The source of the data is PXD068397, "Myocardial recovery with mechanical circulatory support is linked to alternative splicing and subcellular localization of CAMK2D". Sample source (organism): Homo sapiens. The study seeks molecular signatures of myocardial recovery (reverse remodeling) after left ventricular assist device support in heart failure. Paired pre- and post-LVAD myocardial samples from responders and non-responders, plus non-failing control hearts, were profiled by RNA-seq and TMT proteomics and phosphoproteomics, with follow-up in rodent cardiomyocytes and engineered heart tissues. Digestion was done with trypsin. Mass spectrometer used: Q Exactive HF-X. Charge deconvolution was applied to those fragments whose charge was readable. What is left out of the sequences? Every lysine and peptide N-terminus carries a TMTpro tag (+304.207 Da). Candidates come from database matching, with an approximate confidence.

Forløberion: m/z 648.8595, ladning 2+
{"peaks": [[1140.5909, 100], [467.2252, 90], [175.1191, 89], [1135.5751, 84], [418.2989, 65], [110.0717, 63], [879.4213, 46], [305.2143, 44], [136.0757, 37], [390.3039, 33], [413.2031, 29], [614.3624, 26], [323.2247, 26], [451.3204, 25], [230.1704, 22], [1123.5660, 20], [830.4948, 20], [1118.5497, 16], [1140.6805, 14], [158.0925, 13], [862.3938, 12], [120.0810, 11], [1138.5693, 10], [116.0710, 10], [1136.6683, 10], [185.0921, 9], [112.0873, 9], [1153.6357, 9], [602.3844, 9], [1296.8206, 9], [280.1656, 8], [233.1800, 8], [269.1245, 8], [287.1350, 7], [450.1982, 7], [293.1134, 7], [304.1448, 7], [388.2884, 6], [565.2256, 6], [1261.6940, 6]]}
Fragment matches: {"imm(R-NH3)": 112.0873, "imm(Y)": 136.0757, "y(1)-NH3": 158.0925, "y(1)": 175.1191, "int(PS)": 185.0921, "y(2)-NH3": 287.1350, "int(YE)": 293.1134, "whole tag": 305.2143, "a(1)": 390.3039, "int(PSLD)": 413.2031, "b(1)": 418.2989, "y(3)-NH3": 450.1982, "y(3)": 467.2252, "y(4)-NH3": 565.2256, "b(3)": 602.3844, "b(5)": 830.4948, "y(7)-NH3": 862.3938, "y(7)": 879.4213}
Best match: LPSLDYER, 90%
Modifications: only the fixed ones; Elemental formula: C52[13C]7H94N12[15N]2O18; Precursor mass error: -0.1 ppm; Share of listed intensity explained: 52%; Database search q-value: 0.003; From protein: Unconventional myosin-XVIIIb (MYO18B, Q8IUG5); Position in protein: 2428-2435; Species: Homo sapiens; Stretches of unproven order: P2-S3, L4-D5, Y6-E7